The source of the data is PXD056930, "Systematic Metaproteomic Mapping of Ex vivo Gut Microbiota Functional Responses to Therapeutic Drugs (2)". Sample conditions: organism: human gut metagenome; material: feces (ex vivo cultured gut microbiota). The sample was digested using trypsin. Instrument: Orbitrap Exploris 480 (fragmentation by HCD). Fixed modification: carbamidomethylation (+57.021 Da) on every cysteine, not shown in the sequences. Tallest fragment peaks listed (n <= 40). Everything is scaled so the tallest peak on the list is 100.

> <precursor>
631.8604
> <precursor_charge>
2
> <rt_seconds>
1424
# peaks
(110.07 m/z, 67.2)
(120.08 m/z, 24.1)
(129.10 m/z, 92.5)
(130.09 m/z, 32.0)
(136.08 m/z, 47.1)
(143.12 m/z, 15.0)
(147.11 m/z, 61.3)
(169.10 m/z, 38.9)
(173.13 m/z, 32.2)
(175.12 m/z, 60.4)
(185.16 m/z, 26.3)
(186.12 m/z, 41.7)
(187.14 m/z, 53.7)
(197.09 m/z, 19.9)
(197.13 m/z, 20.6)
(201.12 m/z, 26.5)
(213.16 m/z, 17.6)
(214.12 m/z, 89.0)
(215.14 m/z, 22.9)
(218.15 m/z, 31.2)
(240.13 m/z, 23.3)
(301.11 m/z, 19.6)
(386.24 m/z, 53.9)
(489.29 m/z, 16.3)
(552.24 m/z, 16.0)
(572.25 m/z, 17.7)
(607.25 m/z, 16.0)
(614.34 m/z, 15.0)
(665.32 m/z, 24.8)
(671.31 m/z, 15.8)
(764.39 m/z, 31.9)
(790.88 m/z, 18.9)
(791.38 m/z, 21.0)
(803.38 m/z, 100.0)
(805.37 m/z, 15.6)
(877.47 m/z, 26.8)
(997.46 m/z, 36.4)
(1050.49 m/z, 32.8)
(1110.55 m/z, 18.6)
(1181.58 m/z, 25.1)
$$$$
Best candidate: VGEHELVIPAAK (99%)
Modified residues: none; Explained intensity: 37%; Residues whose order the peaks leave open: V1-E3, H4-E5, P9-A10
Peak identities:
ion	m/z
H immonium	110.07
a2	129.10
y1-17	130.09
y1	147.11
y2-17	201.12
y2	218.15
PAA internal	240.13
y4	386.24
y9(2+)	489.29
b5	552.24
b6	665.32
b7	764.39
b8	877.47